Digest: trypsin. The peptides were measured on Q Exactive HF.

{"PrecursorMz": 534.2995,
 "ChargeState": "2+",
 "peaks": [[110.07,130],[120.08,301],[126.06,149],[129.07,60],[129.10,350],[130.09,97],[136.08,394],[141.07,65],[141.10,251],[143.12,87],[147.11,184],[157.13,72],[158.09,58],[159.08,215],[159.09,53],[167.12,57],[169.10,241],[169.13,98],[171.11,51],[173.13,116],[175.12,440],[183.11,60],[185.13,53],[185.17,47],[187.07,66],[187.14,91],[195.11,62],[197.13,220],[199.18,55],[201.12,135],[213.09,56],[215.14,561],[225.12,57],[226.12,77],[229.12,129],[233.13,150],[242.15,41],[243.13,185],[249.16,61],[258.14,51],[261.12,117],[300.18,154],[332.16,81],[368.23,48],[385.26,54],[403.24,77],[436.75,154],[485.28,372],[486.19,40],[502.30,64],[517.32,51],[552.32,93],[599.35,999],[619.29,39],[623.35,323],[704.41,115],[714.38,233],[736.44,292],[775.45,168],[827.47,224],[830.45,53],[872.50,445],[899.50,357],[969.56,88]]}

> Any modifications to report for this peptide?
No reportable modification.

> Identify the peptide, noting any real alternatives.
- APYIAYLTR - high, 99%

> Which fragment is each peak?
136.08 = immonium Y | 141.10 = a2 | 158.09 = y1-NH3 | 169.10 = b2 | 175.12 = y1 | 332.16 = b3 | 552.32 = y4 | 623.35 = y5 | 736.44 = y6 | 899.50 = y7

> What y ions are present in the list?
y1, y4, y5, y6 and y7.

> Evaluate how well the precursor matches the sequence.
The m/z calculates to 534.2978, so the error is +3.1 ppm.